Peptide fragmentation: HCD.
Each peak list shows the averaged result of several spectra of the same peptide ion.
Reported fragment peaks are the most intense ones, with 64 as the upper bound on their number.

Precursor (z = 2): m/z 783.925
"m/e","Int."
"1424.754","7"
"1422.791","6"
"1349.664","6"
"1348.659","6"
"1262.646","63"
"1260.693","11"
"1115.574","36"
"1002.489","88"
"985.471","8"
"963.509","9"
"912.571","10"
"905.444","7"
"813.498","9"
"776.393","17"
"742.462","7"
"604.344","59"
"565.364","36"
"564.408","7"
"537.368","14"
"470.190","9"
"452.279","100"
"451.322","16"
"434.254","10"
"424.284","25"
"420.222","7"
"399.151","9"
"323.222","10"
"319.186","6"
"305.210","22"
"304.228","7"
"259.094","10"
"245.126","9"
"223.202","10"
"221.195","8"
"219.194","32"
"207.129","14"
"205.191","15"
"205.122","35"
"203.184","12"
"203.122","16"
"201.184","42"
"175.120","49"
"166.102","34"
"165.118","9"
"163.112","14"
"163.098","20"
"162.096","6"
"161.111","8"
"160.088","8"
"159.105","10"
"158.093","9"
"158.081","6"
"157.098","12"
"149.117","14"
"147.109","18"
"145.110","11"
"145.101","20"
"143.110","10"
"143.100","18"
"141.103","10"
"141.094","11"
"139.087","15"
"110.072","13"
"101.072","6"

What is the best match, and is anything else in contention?
[iTRAQ8plex]-FLPEGDAISASR
Confidence: very high, 99%

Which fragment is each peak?
175.12 is y1; 420.22 is y4; 604.34 is y6; 776.39 is y8; 905.44 is y9; 1002.49 is y10; 1115.57 is y11; 452.28 is b1; 565.36 is b2; 963.51 is b6; 158.09 is y1-NH3; 245.13 is y2-NH3; 985.47 is y10-NH3; 424.28 is a1; 537.37 is a2; 399.15 is int PEGD; 470.19 is int PEGDA; 305.21 is whole tag

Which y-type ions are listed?
y1, y4, y6, y8, y9, y10 and y11.

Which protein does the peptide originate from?
ATP-dependent zinc metalloprotease FtsH (ftsH, P0AAI3), residues 448 to 459.

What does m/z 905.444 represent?
The peak at m/z 905.444 is y9: the last 9 residues (EGDAISASR), charge 1+.

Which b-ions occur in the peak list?
b1, b2 and b6.